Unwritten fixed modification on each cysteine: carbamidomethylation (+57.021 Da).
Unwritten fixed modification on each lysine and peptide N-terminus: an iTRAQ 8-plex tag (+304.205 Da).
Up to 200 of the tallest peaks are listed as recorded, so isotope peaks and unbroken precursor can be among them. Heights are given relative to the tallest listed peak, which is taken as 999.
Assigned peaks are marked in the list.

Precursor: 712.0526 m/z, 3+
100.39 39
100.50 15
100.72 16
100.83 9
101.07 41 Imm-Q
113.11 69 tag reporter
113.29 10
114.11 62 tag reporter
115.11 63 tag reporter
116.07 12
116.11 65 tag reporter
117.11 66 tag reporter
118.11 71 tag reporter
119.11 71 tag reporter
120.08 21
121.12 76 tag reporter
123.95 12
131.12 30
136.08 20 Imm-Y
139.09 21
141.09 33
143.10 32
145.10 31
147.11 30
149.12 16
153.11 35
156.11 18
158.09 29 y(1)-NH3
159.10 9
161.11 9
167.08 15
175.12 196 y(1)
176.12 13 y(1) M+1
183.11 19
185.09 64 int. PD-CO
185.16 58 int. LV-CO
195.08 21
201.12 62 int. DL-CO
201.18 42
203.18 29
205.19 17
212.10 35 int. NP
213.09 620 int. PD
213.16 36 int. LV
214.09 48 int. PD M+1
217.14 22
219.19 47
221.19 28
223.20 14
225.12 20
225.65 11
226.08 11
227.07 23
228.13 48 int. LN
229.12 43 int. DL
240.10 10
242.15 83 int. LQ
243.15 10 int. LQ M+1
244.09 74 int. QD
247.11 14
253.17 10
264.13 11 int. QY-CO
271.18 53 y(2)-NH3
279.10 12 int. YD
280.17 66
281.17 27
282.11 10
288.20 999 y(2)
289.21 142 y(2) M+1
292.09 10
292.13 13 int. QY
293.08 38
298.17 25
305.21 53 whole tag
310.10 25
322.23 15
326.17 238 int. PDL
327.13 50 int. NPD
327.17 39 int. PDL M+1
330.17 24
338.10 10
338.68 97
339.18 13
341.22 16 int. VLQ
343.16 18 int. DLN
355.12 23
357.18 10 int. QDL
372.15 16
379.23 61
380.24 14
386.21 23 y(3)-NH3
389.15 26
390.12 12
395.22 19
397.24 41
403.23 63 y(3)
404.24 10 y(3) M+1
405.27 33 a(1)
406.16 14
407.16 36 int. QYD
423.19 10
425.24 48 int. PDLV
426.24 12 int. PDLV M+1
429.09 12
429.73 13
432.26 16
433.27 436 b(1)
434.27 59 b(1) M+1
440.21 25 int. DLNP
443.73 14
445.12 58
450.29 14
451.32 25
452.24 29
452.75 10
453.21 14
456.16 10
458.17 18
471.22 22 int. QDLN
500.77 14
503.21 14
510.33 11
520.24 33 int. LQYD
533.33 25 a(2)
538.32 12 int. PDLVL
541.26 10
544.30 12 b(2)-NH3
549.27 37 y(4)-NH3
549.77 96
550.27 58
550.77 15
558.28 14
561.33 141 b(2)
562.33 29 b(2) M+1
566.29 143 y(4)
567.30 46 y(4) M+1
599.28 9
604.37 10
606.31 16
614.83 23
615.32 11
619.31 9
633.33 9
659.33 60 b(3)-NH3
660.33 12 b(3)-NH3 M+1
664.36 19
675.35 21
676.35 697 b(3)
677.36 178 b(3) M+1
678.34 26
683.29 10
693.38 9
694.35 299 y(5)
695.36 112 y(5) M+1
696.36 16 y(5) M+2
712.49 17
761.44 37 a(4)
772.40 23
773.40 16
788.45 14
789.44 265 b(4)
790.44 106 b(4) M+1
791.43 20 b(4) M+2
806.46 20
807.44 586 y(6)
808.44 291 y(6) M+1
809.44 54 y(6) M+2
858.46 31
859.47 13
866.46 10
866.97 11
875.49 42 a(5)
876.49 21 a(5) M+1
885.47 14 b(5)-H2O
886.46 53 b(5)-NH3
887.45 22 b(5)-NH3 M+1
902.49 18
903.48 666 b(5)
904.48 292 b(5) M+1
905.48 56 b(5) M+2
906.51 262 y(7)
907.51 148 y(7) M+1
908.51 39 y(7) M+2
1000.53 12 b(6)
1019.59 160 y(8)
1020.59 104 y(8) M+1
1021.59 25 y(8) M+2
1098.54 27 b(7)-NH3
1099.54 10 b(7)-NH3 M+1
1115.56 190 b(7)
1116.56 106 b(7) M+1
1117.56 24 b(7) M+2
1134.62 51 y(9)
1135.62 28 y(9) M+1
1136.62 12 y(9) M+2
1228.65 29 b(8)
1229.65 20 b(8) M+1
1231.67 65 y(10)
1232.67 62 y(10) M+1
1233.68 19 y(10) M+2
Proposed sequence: QQDLNPDLVLQYDIR, 99%
Modifications: only the fixed ones
Chemical formula: C87[13C]7H152N25[15N]O30
Theoretical neutral mass: 2133.1373 Da
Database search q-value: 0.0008
Neutral mass: 2133.136 Da
Order not shown by the fragments: none

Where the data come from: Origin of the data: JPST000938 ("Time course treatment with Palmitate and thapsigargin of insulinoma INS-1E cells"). The sample was prepared from Rattus rattus. Experimental condition: material: INS-1E insulinoma cells; strain: INS-1E. Proteolysis was carried out with trypsin. Note that the data were acquired on LTQ Orbitrap Velos with HCD fragmentation.